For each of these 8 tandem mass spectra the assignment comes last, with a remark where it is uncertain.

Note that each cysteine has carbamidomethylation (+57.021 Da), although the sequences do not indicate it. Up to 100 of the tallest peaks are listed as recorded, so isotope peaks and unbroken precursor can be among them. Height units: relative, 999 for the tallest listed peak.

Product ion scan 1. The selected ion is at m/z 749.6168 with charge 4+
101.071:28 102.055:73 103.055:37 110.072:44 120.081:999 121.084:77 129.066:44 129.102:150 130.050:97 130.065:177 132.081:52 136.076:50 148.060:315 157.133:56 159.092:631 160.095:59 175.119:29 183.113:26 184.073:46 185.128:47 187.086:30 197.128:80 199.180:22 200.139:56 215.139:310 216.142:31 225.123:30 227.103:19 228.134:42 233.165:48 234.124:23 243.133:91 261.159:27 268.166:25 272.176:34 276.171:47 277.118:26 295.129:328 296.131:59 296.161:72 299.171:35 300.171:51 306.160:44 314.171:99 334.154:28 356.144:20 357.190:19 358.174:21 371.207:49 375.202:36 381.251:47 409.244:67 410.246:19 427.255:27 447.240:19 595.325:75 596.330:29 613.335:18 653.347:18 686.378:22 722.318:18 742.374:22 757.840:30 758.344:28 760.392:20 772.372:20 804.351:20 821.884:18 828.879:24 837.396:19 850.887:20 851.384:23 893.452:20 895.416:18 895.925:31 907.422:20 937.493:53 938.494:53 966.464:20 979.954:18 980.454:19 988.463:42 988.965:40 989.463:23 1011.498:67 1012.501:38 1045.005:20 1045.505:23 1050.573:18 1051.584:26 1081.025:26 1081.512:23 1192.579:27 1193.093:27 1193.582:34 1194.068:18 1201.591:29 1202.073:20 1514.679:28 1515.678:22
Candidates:
  EIALWFKPEELNQWNHHSAAWIFE - 0.90
Identified fragments:
m/z 120.081: immonium F
m/z 159.092: immonium W
m/z 295.129: y2
m/z 148.060: y1
m/z 215.139: a2
m/z 314.171: b3
m/z 130.050: y1-18
m/z 243.133: b2
m/z 121.084: immonium F M+1
m/z 595.325: b5-18
m/z 102.055: a1
m/z 296.161: b3-18
m/z 409.244: b4-18
m/z 160.095: immonium W M+1
m/z 296.131: y2 M+1
m/z 157.133: internal IA-28
m/z 200.139: internal LN-28
m/z 300.171: internal LW
m/z 371.207: internal ALW
m/z 233.165: internal IF-28
m/z 276.171: internal FK
m/z 185.128: internal IA
m/z 110.072: immonium H
m/z 306.160: internal WF-28
m/z 228.134: internal LN
m/z 272.176: internal LW-28
m/z 216.142: a2 M+1
m/z 225.123: b2-18
m/z 596.330: b5-18 M+1
m/z 1201.591: b20^2
m/z 101.071: immonium Q
m/z 334.154: internal WF
m/z 427.255: b4
m/z 1192.579: b20-18^2
m/z 261.159: internal IF
m/z 277.118: y2-18
m/z 356.144: internal PEE
m/z 447.240: internal LWF
m/z 227.103: internal PE
m/z 410.246: b4-18 M+1
m/z 613.335: b5

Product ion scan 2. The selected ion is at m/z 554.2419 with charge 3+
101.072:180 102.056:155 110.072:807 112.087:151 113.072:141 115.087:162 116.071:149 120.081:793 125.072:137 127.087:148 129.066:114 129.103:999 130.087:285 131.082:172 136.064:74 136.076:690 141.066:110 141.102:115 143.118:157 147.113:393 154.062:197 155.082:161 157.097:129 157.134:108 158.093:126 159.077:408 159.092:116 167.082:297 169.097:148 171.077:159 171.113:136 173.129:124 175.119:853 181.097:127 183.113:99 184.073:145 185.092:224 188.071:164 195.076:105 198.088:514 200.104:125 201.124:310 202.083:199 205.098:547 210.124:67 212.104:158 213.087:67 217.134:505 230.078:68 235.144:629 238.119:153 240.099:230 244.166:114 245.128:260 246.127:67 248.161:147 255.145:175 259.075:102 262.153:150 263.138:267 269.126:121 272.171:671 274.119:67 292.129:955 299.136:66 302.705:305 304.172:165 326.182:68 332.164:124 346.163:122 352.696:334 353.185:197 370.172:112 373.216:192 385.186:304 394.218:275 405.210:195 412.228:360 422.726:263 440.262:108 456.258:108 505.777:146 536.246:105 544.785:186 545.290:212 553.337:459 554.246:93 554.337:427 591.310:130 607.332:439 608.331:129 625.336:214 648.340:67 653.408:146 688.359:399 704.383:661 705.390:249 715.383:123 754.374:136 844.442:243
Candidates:
  TGSNDPFGT[Phospho]PPHTPR - 0.99
Identified fragments:
m/z 175.119: y1
m/z 110.072: immonium H
m/z 120.081: immonium F
m/z 272.171: y2
m/z 704.383: y6
m/z 607.332: y5
m/z 159.077: b2
m/z 352.696: y6^2
m/z 394.218: y7-98^2
m/z 422.726: y8-98^2
m/z 705.390: y6 M+1
m/z 844.442: y8-98
m/z 545.290: y10-98^2 M+1
m/z 373.216: y3
m/z 544.785: y10-98^2
m/z 255.145: y2-17
m/z 131.082: a2
m/z 304.172: y5^2
m/z 112.087: immonium R-17
m/z 608.331: y5 M+1
m/z 158.093: y1-17
m/z 141.066: b2-18
m/z 536.246: y9-18^2
m/z 554.246: prec^3

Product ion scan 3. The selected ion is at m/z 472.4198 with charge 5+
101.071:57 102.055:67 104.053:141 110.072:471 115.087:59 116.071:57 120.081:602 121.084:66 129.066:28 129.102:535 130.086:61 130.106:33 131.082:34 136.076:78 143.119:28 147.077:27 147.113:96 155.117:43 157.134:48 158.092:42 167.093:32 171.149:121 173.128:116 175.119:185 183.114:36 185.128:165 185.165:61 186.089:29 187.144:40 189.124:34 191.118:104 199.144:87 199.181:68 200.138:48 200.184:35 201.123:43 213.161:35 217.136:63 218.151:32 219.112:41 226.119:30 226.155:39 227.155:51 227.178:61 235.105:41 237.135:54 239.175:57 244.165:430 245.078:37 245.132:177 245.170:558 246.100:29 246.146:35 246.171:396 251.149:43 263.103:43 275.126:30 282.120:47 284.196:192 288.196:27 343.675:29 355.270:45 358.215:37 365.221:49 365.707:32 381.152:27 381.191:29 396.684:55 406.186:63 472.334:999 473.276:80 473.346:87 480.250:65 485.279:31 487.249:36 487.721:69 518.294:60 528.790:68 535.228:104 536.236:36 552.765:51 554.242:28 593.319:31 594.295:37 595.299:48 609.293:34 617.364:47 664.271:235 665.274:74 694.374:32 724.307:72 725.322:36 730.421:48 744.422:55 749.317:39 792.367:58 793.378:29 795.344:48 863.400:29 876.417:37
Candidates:
  MGSHVVLHGADFDEAKEECAR - 0.90
Identified fragments:
m/z 120.081: immonium F
m/z 110.072: immonium H
m/z 664.271: y5
m/z 175.119: y1
m/z 104.053: immonium M
m/z 535.228: y4
m/z 665.274: y5 M+1
m/z 487.721: y8-18^2
m/z 102.055: immonium E
m/z 121.084: immonium F M+1
m/z 406.186: y3
m/z 792.367: y6
m/z 396.684: y6^2
m/z 552.765: b11^2
m/z 282.120: internal GSH
m/z 158.092: y1-17
m/z 749.317: y13^2
m/z 536.236: y4 M+1
m/z 863.400: y7
m/z 554.242: y9^2
m/z 381.152: internal HGAD

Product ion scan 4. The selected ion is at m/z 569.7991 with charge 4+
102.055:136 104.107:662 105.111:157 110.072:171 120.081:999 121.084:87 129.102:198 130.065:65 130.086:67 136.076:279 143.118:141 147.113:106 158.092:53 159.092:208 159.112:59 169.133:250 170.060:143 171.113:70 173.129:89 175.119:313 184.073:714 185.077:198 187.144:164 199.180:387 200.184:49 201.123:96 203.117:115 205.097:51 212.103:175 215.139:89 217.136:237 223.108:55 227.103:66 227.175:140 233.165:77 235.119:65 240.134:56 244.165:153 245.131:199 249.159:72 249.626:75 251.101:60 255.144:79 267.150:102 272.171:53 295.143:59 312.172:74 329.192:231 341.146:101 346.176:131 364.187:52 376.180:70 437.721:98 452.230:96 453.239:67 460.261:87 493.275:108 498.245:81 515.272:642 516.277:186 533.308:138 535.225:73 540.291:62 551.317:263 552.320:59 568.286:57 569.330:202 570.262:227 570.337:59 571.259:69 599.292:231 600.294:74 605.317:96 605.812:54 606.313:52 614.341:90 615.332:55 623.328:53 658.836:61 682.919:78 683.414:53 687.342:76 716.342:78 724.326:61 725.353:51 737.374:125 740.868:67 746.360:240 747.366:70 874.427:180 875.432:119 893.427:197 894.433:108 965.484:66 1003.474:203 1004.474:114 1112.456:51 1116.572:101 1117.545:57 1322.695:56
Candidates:
  LMIFLHPHYGLPNEVWGPR - 0.99
Identified fragments:
m/z 120.081: immonium F
m/z 515.272: y4
m/z 175.119: y1
m/z 136.076: immonium Y
m/z 217.136: a2
m/z 329.192: y3
m/z 159.092: immonium W
m/z 245.131: b2
m/z 516.277: y4 M+1
m/z 110.072: immonium H
m/z 102.055: immonium E
m/z 341.146: internal PNE
m/z 605.317: b10^2
m/z 614.341: y5
m/z 121.084: immonium F M+1
m/z 498.245: y4-17
m/z 255.144: y2-17
m/z 249.626: y4-17^2
m/z 965.484: b16-18^2
m/z 568.286: internal PHYGL
m/z 1322.695: b11
m/z 272.171: y2
m/z 158.092: y1-17

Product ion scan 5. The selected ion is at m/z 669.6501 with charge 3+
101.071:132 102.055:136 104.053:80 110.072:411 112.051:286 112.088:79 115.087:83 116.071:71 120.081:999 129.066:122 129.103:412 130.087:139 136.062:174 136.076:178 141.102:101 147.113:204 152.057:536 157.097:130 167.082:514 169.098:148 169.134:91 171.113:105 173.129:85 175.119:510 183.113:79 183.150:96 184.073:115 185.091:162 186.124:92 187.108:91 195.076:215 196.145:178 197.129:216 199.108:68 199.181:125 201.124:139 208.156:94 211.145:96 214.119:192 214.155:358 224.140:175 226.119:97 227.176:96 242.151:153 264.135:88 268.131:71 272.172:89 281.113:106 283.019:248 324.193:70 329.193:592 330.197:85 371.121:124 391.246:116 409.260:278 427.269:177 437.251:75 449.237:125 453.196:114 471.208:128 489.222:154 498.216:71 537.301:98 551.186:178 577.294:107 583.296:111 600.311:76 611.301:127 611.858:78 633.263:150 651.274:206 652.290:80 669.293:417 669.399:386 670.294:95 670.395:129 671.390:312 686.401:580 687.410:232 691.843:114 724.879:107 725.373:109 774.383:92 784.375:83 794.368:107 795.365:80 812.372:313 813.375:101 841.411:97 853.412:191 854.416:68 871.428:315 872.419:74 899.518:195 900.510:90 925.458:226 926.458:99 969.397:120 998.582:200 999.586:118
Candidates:
  LCSHLSNILPSTS[Phospho]STPGR - 0.25
  LCSHLSNILPS[Phospho]TSSTPGR - 0.20
  LCSHLSNILPSTSST[Phospho]PGR - 0.15
  LCSHLSNILPST[Phospho]SSTPGR - 0.15
The fragments leave the site open.
Identified fragments, assuming the first:
m/z 329.193: y3
m/z 175.119: y1
m/z 110.072: immonium H
m/z 871.428: y9-98
m/z 812.372: b7
m/z 925.458: b8
m/z 611.301: b5
m/z 969.397: y9
m/z 794.368: b7-18
m/z 813.375: b7 M+1
m/z 926.458: b8 M+1
m/z 774.383: y8-98
m/z 330.197: y3 M+1
m/z 784.375: a7
m/z 795.365: b7-18 M+1
m/z 112.088: immonium R-17
m/z 498.216: b4

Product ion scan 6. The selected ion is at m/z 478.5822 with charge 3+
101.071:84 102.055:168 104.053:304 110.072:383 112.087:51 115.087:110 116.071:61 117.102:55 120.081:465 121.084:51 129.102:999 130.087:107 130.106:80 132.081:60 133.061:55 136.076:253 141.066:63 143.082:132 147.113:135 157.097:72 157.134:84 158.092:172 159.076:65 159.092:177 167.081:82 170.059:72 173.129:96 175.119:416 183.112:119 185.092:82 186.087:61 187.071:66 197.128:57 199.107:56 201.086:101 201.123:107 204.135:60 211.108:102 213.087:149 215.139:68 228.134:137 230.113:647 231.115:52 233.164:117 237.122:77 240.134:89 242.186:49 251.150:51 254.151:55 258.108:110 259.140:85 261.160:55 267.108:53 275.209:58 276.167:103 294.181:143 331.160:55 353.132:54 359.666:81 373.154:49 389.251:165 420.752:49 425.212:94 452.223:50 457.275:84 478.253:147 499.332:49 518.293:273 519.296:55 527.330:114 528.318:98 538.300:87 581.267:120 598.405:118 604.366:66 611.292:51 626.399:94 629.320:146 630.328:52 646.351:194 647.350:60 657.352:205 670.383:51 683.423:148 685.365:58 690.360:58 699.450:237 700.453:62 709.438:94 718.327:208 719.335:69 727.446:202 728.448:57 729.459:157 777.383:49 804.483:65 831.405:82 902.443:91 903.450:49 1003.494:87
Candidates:
  KGLSAAEMQEITR - 0.90
Identified fragments:
m/z 175.119: y1
m/z 104.053: immonium M
m/z 518.293: y4
m/z 657.352: b7
m/z 646.351: y5
m/z 158.092: y1-17
m/z 102.055: immonium E
m/z 389.251: y3
m/z 629.320: y5-17
m/z 276.167: y2
m/z 528.318: b6
m/z 259.140: y2-17
m/z 457.275: b5
m/z 101.071: immonium Q
m/z 647.350: y5 M+1
m/z 519.296: y4 M+1
m/z 630.328: y5-17 M+1
m/z 112.087: immonium R-17
m/z 777.383: y6

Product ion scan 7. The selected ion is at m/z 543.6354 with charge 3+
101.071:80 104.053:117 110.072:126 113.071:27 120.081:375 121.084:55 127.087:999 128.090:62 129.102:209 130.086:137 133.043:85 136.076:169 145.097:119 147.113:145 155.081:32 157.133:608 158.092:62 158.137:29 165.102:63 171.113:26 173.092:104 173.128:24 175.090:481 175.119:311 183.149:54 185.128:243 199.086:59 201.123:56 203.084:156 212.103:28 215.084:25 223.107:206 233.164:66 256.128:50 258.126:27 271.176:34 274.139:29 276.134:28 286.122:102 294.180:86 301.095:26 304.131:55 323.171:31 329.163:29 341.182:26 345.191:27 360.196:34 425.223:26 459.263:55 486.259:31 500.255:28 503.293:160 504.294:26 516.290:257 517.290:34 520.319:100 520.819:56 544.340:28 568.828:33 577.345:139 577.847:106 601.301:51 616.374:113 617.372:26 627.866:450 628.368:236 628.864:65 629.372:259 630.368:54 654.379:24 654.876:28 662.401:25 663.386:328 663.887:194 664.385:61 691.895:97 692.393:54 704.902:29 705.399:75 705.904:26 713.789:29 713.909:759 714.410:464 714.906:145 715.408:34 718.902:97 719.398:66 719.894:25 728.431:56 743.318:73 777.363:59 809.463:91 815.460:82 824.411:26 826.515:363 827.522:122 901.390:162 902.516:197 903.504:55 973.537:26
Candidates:
  AMTATNGRPILGGTLR - 0.99
Identified fragments:
m/z 713.909: y14^2
m/z 175.090: a2
m/z 714.410: y14^2 M+1
m/z 627.866: y12^2
m/z 826.515: y8
m/z 663.386: y13^2
m/z 175.119: y1
m/z 628.368: y12^2 M+1
m/z 663.887: y13^2 M+1
m/z 503.293: y5
m/z 203.084: b2
m/z 714.906: y14^2 M+2
m/z 577.345: y11^2
m/z 827.522: y8 M+1
m/z 104.053: immonium M
m/z 616.374: y6
m/z 577.847: y11^2 M+1
m/z 286.122: b3-18
m/z 520.319: y10^2
m/z 705.399: y14-17^2
m/z 628.864: y12^2 M+2
m/z 158.092: y1-17
m/z 664.385: y13^2 M+2
m/z 520.819: y10^2 M+1
m/z 304.131: b3
m/z 256.128: internal TAT-18
m/z 271.176: y2-17
m/z 715.408: y14^2 M+3
m/z 568.828: y11-17^2
m/z 704.902: y14-18^2
m/z 274.139: internal TAT
m/z 276.134: a3
m/z 654.876: y13-17^2
m/z 504.294: y5 M+1
m/z 425.223: internal NGRP
m/z 705.904: y14-17^2 M+1
m/z 617.372: y6 M+1
m/z 654.379: y13-18^2

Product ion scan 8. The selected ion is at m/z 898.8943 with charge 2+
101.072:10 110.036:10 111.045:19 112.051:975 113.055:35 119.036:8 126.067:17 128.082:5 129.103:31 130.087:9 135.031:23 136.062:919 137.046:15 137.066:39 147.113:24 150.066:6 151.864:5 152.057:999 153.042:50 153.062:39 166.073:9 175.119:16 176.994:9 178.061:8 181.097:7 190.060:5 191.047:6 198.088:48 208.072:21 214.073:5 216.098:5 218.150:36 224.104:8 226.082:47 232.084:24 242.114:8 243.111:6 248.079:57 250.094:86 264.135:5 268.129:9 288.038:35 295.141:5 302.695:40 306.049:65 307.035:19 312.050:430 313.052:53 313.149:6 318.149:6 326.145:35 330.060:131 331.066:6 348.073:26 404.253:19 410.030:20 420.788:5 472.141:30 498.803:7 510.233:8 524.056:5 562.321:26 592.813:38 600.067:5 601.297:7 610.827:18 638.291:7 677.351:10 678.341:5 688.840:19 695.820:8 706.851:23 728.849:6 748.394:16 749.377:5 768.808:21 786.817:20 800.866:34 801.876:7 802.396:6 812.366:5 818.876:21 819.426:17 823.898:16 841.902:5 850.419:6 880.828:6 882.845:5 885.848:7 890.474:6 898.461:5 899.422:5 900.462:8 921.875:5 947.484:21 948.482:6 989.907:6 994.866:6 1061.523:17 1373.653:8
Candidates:
  GANT[Phospho]PSQNGAAADSASVAK - 0.85
  GANTPS[Phospho]QNGAAADSASVAK - 0.05
The fragments leave the site open.
Identified fragments, assuming the first:
m/z 226.082: b3-17
m/z 218.150: y2
m/z 326.145: b4-98
m/z 129.103: y1-18
m/z 562.321: y6
m/z 147.113: y1
m/z 947.484: y11
m/z 404.253: y4
m/z 819.426: y9
m/z 1061.523: y12
m/z 748.394: y8
m/z 677.351: y7
m/z 101.072: a2
m/z 130.087: y1-17
m/z 1373.653: y15
m/z 510.233: b6-98
m/z 638.291: b7-98
m/z 728.849: y16-98^2
m/z 948.482: y11 M+1
m/z 890.474: y10
m/z 243.111: b3
m/z 802.396: y9-17
m/z 678.341: y15-18^2

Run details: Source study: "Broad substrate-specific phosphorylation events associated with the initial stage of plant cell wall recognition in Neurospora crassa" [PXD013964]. Sampled organism(s): Neurospora crassa. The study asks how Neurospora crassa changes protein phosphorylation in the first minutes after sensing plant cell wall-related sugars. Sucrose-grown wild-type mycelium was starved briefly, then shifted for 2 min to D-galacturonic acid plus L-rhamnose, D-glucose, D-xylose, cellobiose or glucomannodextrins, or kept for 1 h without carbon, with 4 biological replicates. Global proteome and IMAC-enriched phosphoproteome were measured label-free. Enzyme: trypsin. Measurements were performed with Q Exactive as the instrument.